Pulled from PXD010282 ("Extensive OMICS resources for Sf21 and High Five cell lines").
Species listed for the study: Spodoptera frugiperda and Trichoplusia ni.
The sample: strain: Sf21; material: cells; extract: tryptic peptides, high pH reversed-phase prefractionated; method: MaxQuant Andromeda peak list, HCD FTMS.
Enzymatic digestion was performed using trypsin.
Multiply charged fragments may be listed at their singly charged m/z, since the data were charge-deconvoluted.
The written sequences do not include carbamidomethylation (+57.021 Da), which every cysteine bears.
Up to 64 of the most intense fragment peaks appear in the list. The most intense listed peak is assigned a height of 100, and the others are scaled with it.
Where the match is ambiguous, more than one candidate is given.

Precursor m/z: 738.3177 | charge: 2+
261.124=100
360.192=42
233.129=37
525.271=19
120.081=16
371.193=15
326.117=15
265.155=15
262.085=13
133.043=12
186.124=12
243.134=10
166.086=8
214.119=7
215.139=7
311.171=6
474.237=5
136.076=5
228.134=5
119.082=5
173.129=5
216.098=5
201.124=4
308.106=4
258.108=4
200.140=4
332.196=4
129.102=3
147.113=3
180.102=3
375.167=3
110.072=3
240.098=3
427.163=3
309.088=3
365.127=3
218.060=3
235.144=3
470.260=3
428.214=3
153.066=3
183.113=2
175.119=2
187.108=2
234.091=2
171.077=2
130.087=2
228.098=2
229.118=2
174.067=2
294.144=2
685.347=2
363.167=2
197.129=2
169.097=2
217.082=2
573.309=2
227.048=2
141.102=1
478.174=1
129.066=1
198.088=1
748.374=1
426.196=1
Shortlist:
  LEQVSQFGCTCF 90%
Mods: only the fixed ones; Chemical formula: C63H94N16O21S2; Monoisotopic mass: 1474.6221 Da; Error: -0.8 ppm; Explained intensity: 20%; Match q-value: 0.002; Specificity: one end was not made by the enzyme
Explained peaks:
120.081	immonium F
133.043	immonium C(cam)
166.086	y1
215.139	a2
243.134	b2
308.106	y2-H2O
326.117	y2
371.193	b3
427.163	y3
470.260	b4
685.347	b6